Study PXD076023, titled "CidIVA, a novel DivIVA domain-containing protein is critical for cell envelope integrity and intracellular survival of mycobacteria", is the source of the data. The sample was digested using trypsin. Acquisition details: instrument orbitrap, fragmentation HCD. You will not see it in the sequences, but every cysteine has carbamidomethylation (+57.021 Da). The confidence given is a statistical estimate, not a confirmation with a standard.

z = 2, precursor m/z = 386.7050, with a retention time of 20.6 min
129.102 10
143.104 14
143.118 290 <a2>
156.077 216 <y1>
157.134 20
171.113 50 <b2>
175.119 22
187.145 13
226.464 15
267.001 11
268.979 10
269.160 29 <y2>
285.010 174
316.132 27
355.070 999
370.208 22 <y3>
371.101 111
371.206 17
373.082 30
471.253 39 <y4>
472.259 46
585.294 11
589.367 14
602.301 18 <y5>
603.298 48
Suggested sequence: GLMTTIH
Conf.: almost certain
Modifications: none | Monoisotopic mass: 771.3949 Da | Precursor error: +0.7 ppm | Bonds covered: 5 of 6 | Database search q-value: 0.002 | Measured neutral mass: 771.395 Da